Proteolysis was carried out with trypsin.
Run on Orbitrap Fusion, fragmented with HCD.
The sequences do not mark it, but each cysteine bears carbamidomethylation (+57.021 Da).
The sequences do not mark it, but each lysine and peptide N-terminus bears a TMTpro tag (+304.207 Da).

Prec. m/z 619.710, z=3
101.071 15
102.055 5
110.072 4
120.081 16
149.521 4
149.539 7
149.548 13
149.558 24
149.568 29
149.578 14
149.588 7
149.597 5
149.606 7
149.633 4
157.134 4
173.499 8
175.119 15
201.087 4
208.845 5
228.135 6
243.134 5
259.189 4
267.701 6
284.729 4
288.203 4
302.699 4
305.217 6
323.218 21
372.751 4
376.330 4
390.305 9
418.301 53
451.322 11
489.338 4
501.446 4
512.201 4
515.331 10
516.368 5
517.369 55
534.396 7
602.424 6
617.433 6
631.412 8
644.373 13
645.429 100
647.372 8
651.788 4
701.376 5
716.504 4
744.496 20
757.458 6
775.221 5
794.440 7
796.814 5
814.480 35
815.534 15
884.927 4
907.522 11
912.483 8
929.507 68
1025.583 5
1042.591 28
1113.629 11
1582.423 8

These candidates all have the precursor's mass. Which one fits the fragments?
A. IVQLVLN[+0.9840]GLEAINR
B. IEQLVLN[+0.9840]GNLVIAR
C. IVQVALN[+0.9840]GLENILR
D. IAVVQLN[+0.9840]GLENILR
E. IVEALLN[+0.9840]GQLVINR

IVQVALN[+0.9840]GLENILR, option C. Ion types: b and y; matched: 4 for A, 2 for B, 14 for C, 11 for D and 3 for E.

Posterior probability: 99%
Labelled peaks:
175.119: y1
288.203: y2
515.331: y4
644.373: y5
757.458: y6
814.480: y7
929.507: y8
1042.591: y9
1113.629: y10
418.301: b1
517.369: b2
645.429: b3
744.496: b4
815.534: b5
912.483: y8-NH3
390.305: a1
617.433: a3
716.504: a4
228.135: int(VQ)
243.134: int(LE)
101.071: imm(Q)
102.055: imm(E)
305.217: whole tag